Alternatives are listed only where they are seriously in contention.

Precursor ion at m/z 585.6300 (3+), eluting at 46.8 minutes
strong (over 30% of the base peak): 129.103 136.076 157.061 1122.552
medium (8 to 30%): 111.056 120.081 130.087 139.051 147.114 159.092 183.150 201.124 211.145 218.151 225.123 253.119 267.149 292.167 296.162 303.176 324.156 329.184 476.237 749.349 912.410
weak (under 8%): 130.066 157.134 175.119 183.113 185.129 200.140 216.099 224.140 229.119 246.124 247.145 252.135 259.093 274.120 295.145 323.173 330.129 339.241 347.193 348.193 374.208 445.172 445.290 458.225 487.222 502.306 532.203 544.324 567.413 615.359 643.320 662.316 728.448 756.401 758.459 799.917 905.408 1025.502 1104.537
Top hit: [+42.0106]-DLAYKPLYSWEEAK [confident]
PTMs: acetylation on the N-terminus
Formula: C83H119N17O25
Theoretical neutral mass: 1753.8563 Da
Precursor mass error: +6.8 ppm
Neutral mass: 1753.868 Da
Order taken from the database: D1-K5
Marked peaks: 129.103 -> y1-H2O | 130.087 -> y1-NH3 | 136.076 -> Y immonium | 147.114 -> y1 | 159.092 -> W immonium | 200.140 -> y2-H2O | 201.124 -> y2-NH3 | 218.151 -> y2 | 253.119 -> b2-H2O | 324.156 -> b3-H2O | 329.184 -> y3-H2O | 330.129 -> internal-EEA | 339.241 -> internal-KPL | 347.193 -> y3 | 348.193 -> internal-LAY | 374.208 -> internal-PLY | 445.172 -> internal-WEE | 458.225 -> y4-H2O | 476.237 -> y4 | 487.222 -> b4-H2O | 502.306 -> internal-YKPL | 532.203 -> internal-SWEE | 662.316 -> y5 | 749.349 -> y6 | 912.410 -> y7 | 1025.502 -> y8 | 1104.537 -> y9-H2O | 1122.552 -> y9

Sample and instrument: Organism: Homo sapiens. Digested with trypsin. The spectra were recorded with HCD fragmentation.